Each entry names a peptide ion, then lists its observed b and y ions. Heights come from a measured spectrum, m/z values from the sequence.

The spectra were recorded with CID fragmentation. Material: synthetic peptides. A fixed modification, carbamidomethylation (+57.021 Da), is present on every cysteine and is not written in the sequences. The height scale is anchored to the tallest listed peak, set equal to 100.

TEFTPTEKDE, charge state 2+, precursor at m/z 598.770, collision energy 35
- picco 231.098 int. 31 "b2"
- picco 263.087 int. 3 "y2"
- picco 359.666 int. 8 "y6^2+"
- picco 378.166 int. 15 "b3"
- picco 391.182 int. 7 "y3"
- picco 479.214 int. 28 "b4"
- picco 483.724 int. 11 "y8^2+"
- picco 520.225 int. 3 "y4"
- picco 525.243 int. 14 "b9^2+"
- picco 576.266 int. 4 "b5"
- picco 621.273 int. 2 "y5"
- picco 677.314 int. 1 "b6"
- picco 718.325 int. 100 "y6"
- picco 806.357 int. 3 "b7"
- picco 819.373 int. 45 "y7"
- picco 934.452 int. 5 "b8"
- picco 966.441 int. 65 "y8"
- picco 1049.479 int. 10 "b9"

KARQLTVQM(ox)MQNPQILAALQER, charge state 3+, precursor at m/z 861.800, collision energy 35
- picco 304.162 int. 2 "y2"
- picco 344.193 int. 3 "y6^2+"
- picco 349.719 int. 1 "b6^2+"
- picco 399.253 int. 2 "b7^2+"
- picco 400.735 int. 1 "y7^2+"
- picco 432.220 int. 7 "y3"
- picco 457.277 int. 5 "y8^2+"
- picco 463.283 int. 11 "b8^2+"
- picco 484.299 int. 2 "b4"
- picco 521.306 int. 3 "y9^2+"
- picco 536.800 int. 24 "b9^2+"
- picco 545.304 int. 10 "y4"
- picco 569.833 int. 11 "y10^2+"
- picco 597.383 int. 2 "b5"
- picco 602.320 int. 11 "b10^2+"
- picco 616.341 int. 23 "y5"
- picco 626.854 int. 4 "y11^2+"
- picco 666.350 int. 19 "b11^2+"
- picco 687.378 int. 42 "y6"
- picco 690.883 int. 12 "y12^2+"
- picco 698.431 int. 13 "b6"
- picco 723.371 int. 100 "b12^2+"
- picco 756.404 int. 7 "y13^2+"
- picco 771.898 int. 11 "b13^2+"
- picco 797.499 int. 25 "b7"
- picco 800.462 int. 63 "y7"
- picco 829.921 int. 79 "y14^2+"
- picco 835.927 int. 54 "b14^2+"
- picco 892.469 int. 28 "b15^2+"
- picco 893.951 int. 11 "y15^2+"
- picco 913.547 int. 37 "y8"
- picco 925.558 int. 17 "b8"
- picco 943.485 int. 5 "y16^2+"
- picco 949.011 int. 26 "b16^2+"
- picco 984.530 int. 17 "b17^2+"
- picco 1020.048 int. 9 "b18^2+"
- picco 1041.605 int. 17 "y9"
- picco 1050.551 int. 2 "y18^2+"
- picco 1072.593 int. 2 "b9"
- picco 1076.590 int. 9 "b19^2+"
- picco 1114.580 int. 4 "y19^2+"
- picco 1138.658 int. 91 "y10"
- picco 1140.619 int. 20 "b20^2+"
- picco 1192.630 int. 3 "y20^2+"
- picco 1203.634 int. 5 "b10"
- picco 1205.141 int. 14 "b21^2+"
- picco 1252.701 int. 12 "y11"
- picco 1331.692 int. 5 "b11"
- picco 1380.759 int. 6 "y12"
- picco 1445.735 int. 14 "b12"

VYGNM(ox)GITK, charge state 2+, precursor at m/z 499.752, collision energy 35
- picco 248.160 int. 6 "y2"
- picco 263.139 int. 20 "b2"
- picco 320.160 int. 2 "b3"
- picco 368.687 int. 2 "y7^2+"
- picco 418.266 int. 4 "y4"
- picco 450.218 int. 37 "y8^2+"
- picco 565.301 int. 3 "y5"
- picco 581.239 int. 1 "b5"
- picco 679.344 int. 4 "y6"
- picco 736.366 int. 100 "y7"
- picco 751.344 int. 3 "b7"
- picco 852.392 int. 2 "b8"
- picco 899.429 int. 8 "y8"

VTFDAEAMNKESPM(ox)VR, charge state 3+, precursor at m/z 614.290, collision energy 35
- picco 201.123 int. 4 "b2"
- picco 463.219 int. 2 "b4"
- picco 488.748 int. 2 "y8^2+"
- picco 518.276 int. 7 "y4"
- picco 534.256 int. 1 "b5"
- picco 554.268 int. 3 "y9^2+"
- picco 589.786 int. 6 "y10^2+"
- picco 605.308 int. 9 "y5"
- picco 654.308 int. 5 "y11^2+"
- picco 662.298 int. 6 "b12^2+"
- picco 663.298 int. 3 "b6"
- picco 689.826 int. 7 "y12^2+"
- picco 734.336 int. 5 "b7"
- picco 747.340 int. 14 "y13^2+"
- picco 820.874 int. 100 "y14^2+"
- picco 862.445 int. 2 "y7"
- picco 871.398 int. 17 "y15^2+"

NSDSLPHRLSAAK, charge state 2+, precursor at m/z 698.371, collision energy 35
- picco 202.082 int. 2 "b2"
- picco 218.150 int. 3 "y2"
- picco 289.187 int. 11 "y3"
- picco 317.109 int. 3 "b3"
- picco 323.206 int. 1 "y6^2+"
- picco 376.219 int. 7 "y4"
- picco 391.735 int. 2 "y7^2+"
- picco 404.141 int. 9 "b4"
- picco 440.262 int. 16 "y8^2+"
- picco 454.223 int. 8 "b8^2+"
- picco 489.303 int. 11 "y5"
- picco 496.804 int. 7 "y9^2+"
- picco 510.765 int. 4 "b9^2+"
- picco 517.225 int. 8 "b5"
- picco 540.320 int. 70 "y10^2+"
- picco 554.281 int. 6 "b10^2+"
- picco 589.799 int. 18 "b11^2+"
- picco 597.833 int. 12 "y11^2+"
- picco 614.278 int. 4 "b6"
- picco 625.318 int. 37 "b12^2+"
- picco 641.349 int. 12 "y12^2+"
- picco 645.404 int. 13 "y6"
- picco 751.337 int. 15 "b7"
- picco 782.463 int. 6 "y7"
- picco 879.516 int. 100 "y8"
- picco 907.438 int. 9 "b8"
- picco 992.600 int. 10 "y9"
- picco 1020.522 int. 8 "b9"
- picco 1079.632 int. 5 "y10"
- picco 1107.554 int. 8 "b10"
- picco 1178.591 int. 10 "b11"
- picco 1194.659 int. 2 "y11"
- picco 1249.628 int. 11 "b12"